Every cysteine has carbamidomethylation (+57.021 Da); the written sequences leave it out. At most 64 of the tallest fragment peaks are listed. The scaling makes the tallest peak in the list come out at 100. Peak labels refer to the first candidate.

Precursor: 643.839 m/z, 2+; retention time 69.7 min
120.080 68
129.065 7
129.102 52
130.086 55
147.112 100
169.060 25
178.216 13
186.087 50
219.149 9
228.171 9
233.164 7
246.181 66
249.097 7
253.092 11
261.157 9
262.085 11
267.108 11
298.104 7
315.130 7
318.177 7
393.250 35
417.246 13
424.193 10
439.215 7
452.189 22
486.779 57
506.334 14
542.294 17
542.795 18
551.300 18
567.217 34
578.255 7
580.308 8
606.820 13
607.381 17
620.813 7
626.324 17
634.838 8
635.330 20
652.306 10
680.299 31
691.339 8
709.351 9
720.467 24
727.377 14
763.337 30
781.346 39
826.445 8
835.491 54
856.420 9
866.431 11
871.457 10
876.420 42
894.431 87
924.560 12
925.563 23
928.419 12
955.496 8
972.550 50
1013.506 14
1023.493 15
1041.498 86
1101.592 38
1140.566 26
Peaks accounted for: 120.080 -> immonium F, 129.102 -> y(1)-18, 130.086 -> y(1)-17, 147.112 -> y(1), 169.060 -> b(2)-17, 186.087 -> b(2), 228.171 -> y(2)-18, 233.164 -> int LF-28, 246.181 -> y(2), 249.097 -> int EH-18, 253.092 -> int HD, 261.157 -> int LF, 267.108 -> int EH, 298.104 -> b(3)-17, 315.130 -> b(3), 393.250 -> y(3), 424.193 -> a(4), 452.189 -> b(4), 486.779 -> y(8)^2, 506.334 -> y(4), 542.294 -> y(9)-18^2, 542.795 -> y(9)-18^2 isotope, 551.300 -> y(9)^2, 567.217 -> b(5), 606.820 -> y(10)-17^2, 607.381 -> y(5), 634.838 -> prec-18^2, 635.330 -> prec-17^2, 652.306 -> a(6), 680.299 -> b(6), 720.467 -> y(6), 763.337 -> b(7)-18, 781.346 -> b(7), 835.491 -> y(7), 866.431 -> a(8), 876.420 -> b(8)-18, 894.431 -> b(8), 972.550 -> y(8), 1013.506 -> a(9), 1023.493 -> b(9)-18, 1041.498 -> b(9), 1101.592 -> y(9), 1140.566 -> b(10)
Putative IDs: {"GQEHDITLFVK": 0.99}
Calculated mass: 1285.6667 Da
Matched intensity: 86%
Bonds covered: 9 of 10
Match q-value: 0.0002
From protein: Chloride intracellular channel protein 6 (CLIC6, Q96NY7)
Protein positions: 448-458
Measured neutral mass: 1285.663 Da
Cleavage: one end was not made by the enzyme

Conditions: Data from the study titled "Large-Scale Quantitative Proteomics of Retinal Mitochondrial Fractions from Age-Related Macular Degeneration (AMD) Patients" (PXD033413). This one is from Homo sapiens. Conditions of this sample: material: retinal pigment epithelium, organelle-enriched fraction; clinical group: no AMD (Minnesota Grading System stage 1). Digestion protease: trypsin. Data acquired on Orbitrap Fusion Lumos.